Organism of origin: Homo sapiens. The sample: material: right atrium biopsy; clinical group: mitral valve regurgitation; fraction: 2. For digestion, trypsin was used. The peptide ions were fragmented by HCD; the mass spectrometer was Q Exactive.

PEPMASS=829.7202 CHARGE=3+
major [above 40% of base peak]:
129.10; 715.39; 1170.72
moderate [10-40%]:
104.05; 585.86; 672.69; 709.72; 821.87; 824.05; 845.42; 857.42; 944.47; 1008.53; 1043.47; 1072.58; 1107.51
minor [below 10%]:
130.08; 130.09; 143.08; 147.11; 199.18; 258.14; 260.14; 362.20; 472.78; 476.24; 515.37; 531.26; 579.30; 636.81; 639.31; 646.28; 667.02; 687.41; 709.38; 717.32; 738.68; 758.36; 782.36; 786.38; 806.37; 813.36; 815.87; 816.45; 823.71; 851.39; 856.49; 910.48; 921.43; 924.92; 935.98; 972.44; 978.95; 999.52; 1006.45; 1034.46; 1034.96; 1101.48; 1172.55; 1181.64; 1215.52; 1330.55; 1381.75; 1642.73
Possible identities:
  AAMKEDAKPSKDNEDAFYNSQK [very strong]
Formula: C105H163N29O39S
Monoisotopic mass: 2486.1384 Da
Explained intensity: 48%
Cleavages seen: 17 of 21
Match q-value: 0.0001
Protein: TBC1 domain family member 4 (TBC1D4, O60343)
Protein positions: 180-201
Interpreted peaks:
104.05 → imm M
129.10 → y1-H2O
130.09 → y1-NH3
143.08 → b2
147.11 → y1
258.14 → y2-NH3
362.20 → y3
476.24 → y4
531.26 → b5
579.30 → b11++
636.81 → b12++
639.31 → y5
646.28 → b6
717.32 → b7
738.68 → y19+++
758.36 → b14++
782.36 → y20+++
786.38 → y6
813.36 → y14-NH3++
815.87 → b15++
821.87 → y14++
823.71 → precursor-H2O+++
824.05 → precursor-NH3+++
845.42 → b8
851.39 → b16++
857.42 → y7
921.43 → y16++
924.92 → b17++
972.44 → y8
978.95 → y17++
1006.45 → b18++
1034.46 → y18-H2O++
1034.96 → y18-NH3++
1043.47 → y18++
1101.48 → y9
1107.51 → y19++
1215.52 → y10
1330.55 → y11
1642.73 → y14